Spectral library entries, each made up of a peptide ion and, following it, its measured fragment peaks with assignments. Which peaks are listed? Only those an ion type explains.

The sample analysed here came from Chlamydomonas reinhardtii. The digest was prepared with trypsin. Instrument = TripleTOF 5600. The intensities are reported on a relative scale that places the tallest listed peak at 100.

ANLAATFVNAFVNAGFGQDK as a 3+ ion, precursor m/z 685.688
120.0827 44 imm. F
186.0884 23 b(2)
262.1446 17 y(2)
299.1749 36 b(3)
333.1577 23 NAF internal
419.2318 15 ATFV internal
432.2283 15 FVNA internal
441.2458 20 b(5)
447.2144 29 y(4)
651.3165 100 y(6)
722.3536 69 y(7)
788.4254 15 b(8)
819.3774 15 y(8)-NH3
836.3884 72 y(8)
902.4706 19 b(9)
918.4443 17 y(9)-NH3
935.4641 57 y(9)
956.5009 18 b(10)-NH3
973.5144 42 b(10)
1065.5106 18 y(10)-NH3
1082.5134 35 y(10)
1153.5624 27 y(11)
Certainty: 0.99